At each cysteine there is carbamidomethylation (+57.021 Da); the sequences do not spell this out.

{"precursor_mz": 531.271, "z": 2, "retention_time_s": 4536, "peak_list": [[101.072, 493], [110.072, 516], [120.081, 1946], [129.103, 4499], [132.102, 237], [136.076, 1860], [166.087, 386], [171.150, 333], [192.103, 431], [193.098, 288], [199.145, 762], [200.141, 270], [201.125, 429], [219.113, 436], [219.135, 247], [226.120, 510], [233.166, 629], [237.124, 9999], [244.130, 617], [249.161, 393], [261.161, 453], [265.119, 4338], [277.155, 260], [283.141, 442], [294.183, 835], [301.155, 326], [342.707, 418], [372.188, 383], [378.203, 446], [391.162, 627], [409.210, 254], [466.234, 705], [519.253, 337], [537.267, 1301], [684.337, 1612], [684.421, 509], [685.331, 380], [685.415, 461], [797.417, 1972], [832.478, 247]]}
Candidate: TYIFAGDKF
Confidence: 0.99
Elemental formula: C52H72N10O14
Calculated monoisotopic mass: 1060.5229 Da
Backbone bonds with an ion: 7 of 8
Measured neutral mass: 1060.527 Da
What each peak is: imm F (120.081) | imm Y (136.076) | y1 (166.087) | FA internal (219.113) | IF-CO internal (233.166) | a2 (237.124) | DK internal (244.130) | IF internal (261.161) | b2 (265.119) | y2-NH3 (277.155) | y2 (294.183) | AGDK internal (372.188) | b3 (378.203) | FAGD internal (391.162) | y3 (409.210) | y4 (466.234) | y5-H2O (519.253) | y5 (537.267) | y6 (684.337) | y7 (797.417)

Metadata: Source organism: Homo sapiens. Peptide fragmentation: HCD.